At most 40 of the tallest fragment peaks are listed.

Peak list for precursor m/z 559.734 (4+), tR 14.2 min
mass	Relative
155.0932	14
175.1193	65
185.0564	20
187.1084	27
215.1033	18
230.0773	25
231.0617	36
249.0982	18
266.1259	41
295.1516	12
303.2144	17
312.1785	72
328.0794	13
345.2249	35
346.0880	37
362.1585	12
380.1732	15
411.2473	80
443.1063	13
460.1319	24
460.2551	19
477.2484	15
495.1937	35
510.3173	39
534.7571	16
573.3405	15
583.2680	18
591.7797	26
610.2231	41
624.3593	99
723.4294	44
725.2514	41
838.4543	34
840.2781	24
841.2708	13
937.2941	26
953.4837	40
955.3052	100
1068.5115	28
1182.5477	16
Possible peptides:
1) HQNDDDDDVNDDDVNVVHR | very strong
Share of listed intensity explained: 87%; Bond coverage: 17 of 18; Taxon: Drosophila melanogaster; Neutral mass: 2234.907 Da; Residues the ladder does not order: H1-Q2
Interpreted peaks: y1 (175.1193); int. DV-CO (187.1084); int. DV (215.1033); int. ND (230.0773); int. DD (231.0617); b2-NH3 (249.0982); b2 (266.1259); y2-NH3 (295.1516); y2 (312.1785); int. DDD (346.0880); b3-H2O (362.1585); b3 (380.1732); y3 (411.2473); int. NDDD (460.1319); y8(2+) (477.2484); b4 (495.1937); y4 (510.3173); y9(2+) (534.7571); y10-NH3(2+) (583.2680); y10(2+) (591.7797); b5 (610.2231); y5 (624.3593); y6 (723.4294); b6 (725.2514); y7 (838.4543); b7 (840.2781); b8-H2O (937.2941); y8 (953.4837); b8 (955.3052); y9 (1068.5115); y10 (1182.5477)

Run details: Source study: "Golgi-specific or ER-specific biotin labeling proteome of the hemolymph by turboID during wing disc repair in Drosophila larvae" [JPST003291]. The sample was sourced from Drosophila melanogaster. Experimental condition: material: larval hemolymph; genotype: fat body Mgat2-V5-TurboID (Golgi-targeted); treatment: wing disc ablation. Peptides were produced with trypsin as the protease. Instrument: Q Exactive; fragmentation: HCD.